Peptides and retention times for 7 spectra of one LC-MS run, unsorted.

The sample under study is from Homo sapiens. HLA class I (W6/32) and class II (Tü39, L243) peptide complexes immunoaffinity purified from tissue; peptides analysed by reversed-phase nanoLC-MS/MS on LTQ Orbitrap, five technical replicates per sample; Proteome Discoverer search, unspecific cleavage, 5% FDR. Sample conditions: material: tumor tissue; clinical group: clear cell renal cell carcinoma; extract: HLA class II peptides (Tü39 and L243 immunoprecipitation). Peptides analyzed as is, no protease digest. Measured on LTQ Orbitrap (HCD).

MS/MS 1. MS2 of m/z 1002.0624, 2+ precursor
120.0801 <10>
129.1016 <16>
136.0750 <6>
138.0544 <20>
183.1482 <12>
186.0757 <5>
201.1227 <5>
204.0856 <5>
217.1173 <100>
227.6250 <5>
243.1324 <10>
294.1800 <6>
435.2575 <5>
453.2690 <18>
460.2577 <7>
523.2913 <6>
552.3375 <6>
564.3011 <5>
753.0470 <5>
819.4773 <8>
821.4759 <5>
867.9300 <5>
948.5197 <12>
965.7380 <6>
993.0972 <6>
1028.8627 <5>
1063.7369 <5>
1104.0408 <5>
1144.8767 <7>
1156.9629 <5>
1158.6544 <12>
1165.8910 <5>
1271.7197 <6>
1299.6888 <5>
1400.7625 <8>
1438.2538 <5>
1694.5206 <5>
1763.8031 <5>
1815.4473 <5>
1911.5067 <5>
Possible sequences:
1) ISKMLFVEPILEVSSLPT [99%]
Peak identities:
| m/z | ion |
|---|---|
| 217.12 | y2 |
| 201.12 | b2 |
| 460.26 | b4 |
| 819.48 | b7 |
| 948.52 | b8 |
| 523.29 | b9++ |
| 1158.65 | b10 |
| 243.13 | internal-LE |
| 453.27 | internal-EPIL |
| 552.34 | internal-PILEV |
| 120.08 | immonium F |
Retention time: 89.7 min

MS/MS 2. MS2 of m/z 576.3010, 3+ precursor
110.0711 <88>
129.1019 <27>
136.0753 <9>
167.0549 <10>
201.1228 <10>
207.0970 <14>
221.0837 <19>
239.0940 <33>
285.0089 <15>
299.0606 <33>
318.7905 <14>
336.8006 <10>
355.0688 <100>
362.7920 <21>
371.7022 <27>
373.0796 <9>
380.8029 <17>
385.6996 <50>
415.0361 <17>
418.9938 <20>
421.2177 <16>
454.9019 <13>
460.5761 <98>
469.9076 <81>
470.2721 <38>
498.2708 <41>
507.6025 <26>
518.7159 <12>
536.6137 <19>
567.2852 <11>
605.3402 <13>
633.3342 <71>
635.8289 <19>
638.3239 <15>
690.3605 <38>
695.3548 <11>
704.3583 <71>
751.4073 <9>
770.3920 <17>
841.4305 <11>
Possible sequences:
1) RLAEYHAKATEHLST [99%]
Peak identities:
| m/z | ion |
|---|---|
| 207.10 | y2 |
| 470.27 | b4 |
| 633.33 | b5 |
| 770.39 | b6 |
| 385.70 | b6++ |
| 841.43 | b7 |
| 421.22 | b7++ |
| 635.83 | b11++ |
| 704.36 | b12++ |
| 695.35 | b12-H2O++ |
| 605.34 | a5 |
| 110.07 | immonium H |
| 136.08 | immonium Y |
Retention time: 22.3 min

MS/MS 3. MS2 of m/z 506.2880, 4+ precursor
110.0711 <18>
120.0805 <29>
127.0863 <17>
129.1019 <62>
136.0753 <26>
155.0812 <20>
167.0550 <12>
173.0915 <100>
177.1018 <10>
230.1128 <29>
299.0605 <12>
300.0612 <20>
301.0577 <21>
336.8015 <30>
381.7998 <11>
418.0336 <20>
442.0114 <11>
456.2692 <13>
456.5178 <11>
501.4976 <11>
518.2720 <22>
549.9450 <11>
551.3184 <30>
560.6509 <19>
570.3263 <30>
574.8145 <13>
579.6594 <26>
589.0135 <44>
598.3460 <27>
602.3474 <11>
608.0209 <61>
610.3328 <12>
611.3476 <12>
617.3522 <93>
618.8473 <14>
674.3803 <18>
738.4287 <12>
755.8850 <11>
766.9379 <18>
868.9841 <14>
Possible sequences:
1) ITRRFTMELAKKGFIGPG [99%]
Peak identities:
| m/z | ion |
|---|---|
| 173.09 | y2 |
| 230.11 | y3 |
| 518.27 | b8++ |
| 574.81 | b9++ |
| 610.33 | b10++ |
| 674.38 | b11++ |
| 738.43 | b12++ |
| 766.94 | b13++ |
| 560.65 | b14+++ |
| 598.35 | b15+++ |
| 617.35 | b16+++ |
| 155.08 | y2-H2O |
| 120.08 | immonium F |
Retention time: 46.0 min

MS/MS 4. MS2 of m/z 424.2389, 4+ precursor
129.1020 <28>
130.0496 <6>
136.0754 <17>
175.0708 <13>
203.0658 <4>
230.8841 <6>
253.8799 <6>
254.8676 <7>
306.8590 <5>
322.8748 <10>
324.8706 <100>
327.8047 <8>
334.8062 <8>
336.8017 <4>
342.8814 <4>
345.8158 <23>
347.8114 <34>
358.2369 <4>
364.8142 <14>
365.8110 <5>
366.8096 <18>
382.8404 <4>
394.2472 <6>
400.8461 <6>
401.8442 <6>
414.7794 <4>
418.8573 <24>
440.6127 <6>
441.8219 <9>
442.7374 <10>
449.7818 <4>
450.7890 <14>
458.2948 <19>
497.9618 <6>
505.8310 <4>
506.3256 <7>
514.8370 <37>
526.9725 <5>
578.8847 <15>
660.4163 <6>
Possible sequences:
1) DSGDYKLSLAGRRKK [99%]
Peak identities:
| m/z | ion |
|---|---|
| 358.24 | y6++ |
| 414.78 | y7++ |
| 458.29 | y8++ |
| 514.84 | y9++ |
| 578.88 | y10++ |
| 660.42 | y11++ |
| 440.61 | y11+++ |
| 497.96 | y13+++ |
| 526.97 | y14+++ |
| 203.07 | b2 |
| 129.10 | y1-H2O |
| 449.78 | y8-NH3++ |
| 505.83 | y9-H2O++ |
| 506.33 | y9-NH3++ |
| 175.07 | a2 |
| 136.08 | immonium Y |
Retention time: 18.6 min

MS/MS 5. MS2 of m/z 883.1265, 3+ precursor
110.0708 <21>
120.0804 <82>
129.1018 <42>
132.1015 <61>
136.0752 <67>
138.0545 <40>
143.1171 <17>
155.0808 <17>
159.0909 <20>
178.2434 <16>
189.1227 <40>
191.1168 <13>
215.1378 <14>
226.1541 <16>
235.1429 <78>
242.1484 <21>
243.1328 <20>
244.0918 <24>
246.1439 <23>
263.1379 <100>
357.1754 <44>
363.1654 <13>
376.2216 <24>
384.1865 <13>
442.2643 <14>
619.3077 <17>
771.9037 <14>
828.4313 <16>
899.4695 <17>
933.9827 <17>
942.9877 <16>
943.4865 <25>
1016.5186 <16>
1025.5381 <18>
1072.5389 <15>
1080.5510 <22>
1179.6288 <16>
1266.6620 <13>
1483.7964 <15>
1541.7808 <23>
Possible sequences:
1) VYIQDPKGNRIAQWQSFQLEGGL [99%]
Peak identities:
| m/z | ion |
|---|---|
| 132.10 | y1 |
| 189.12 | y2 |
| 246.14 | y3 |
| 1072.54 | y19++ |
| 263.14 | b2 |
| 376.22 | b3 |
| 619.31 | b5 |
| 1483.80 | b13 |
| 899.47 | b15++ |
| 942.99 | b16++ |
| 1016.52 | b17++ |
| 1080.55 | b18++ |
| 357.18 | y4-H2O |
| 933.98 | b16-H2O++ |
| 235.14 | a2 |
| 215.14 | internal-LE-CO |
| 226.15 | internal-PK |
| 242.15 | internal-IQ |
| 243.13 | internal-LE |
| 244.09 | internal-QD |
| 363.17 | internal-QSF |
| 120.08 | immonium F |
| 136.08 | immonium Y |
| 159.09 | immonium W |
| 943.49 | b16++ M+1 |
Retention time: 70.0 min

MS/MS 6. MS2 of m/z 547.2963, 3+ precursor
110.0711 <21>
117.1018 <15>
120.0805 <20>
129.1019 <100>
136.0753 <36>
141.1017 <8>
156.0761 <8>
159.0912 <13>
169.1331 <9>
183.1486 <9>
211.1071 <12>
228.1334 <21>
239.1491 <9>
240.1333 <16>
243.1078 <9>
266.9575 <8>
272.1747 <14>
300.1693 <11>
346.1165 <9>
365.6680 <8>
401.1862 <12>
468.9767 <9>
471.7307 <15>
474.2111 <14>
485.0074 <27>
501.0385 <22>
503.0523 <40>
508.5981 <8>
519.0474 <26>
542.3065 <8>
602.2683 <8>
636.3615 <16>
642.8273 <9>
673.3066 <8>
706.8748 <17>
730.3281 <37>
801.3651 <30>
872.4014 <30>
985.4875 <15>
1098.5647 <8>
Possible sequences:
1) VQKWLLAAGAQKCHS [99%]
Peak identities:
| m/z | ion |
|---|---|
| 243.11 | y2 |
| 346.12 | y3 |
| 474.21 | y4 |
| 602.27 | y5 |
| 673.31 | y6 |
| 730.33 | y7 |
| 365.67 | y7++ |
| 801.37 | y8 |
| 401.19 | y8++ |
| 872.40 | y9 |
| 985.49 | y10 |
| 1098.56 | y11 |
| 642.83 | y12++ |
| 706.87 | y13++ |
| 228.13 | b2 |
| 542.31 | b4 |
| 211.11 | b2-NH3 |
| 272.17 | internal-WL-CO |
| 300.17 | internal-WL |
| 110.07 | immonium H |
| 159.09 | immonium W |
Retention time: 36.4 min

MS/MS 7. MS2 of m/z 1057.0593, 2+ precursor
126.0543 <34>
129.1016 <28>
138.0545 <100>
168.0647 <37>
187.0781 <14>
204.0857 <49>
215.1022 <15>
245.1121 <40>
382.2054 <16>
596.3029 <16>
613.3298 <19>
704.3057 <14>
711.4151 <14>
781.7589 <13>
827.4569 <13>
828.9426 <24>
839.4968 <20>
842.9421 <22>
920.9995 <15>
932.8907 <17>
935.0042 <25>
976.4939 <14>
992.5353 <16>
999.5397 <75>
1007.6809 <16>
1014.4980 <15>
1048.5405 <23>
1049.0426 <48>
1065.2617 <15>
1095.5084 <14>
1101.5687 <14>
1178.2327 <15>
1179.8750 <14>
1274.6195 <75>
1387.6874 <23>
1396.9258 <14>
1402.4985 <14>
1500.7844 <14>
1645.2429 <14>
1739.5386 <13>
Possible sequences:
1) DVLERLLPYWNERIAPE [99%]
Peak identities:
| m/z | ion |
|---|---|
| 245.11 | y2 |
| 1014.50 | y8 |
| 1274.62 | y10 |
| 1387.69 | y11 |
| 1500.78 | y12 |
| 828.94 | y13++ |
| 999.54 | y16++ |
| 215.10 | b2 |
| 613.33 | b5 |
| 839.50 | b7 |
| 842.94 | b13++ |
| 935.00 | b15++ |
| 596.30 | b5-NH3 |
| 1048.54 | precursor-NH3++ |
| 1049.04 | precursor-NH3++ M+1 |
Retention time: 81.9 min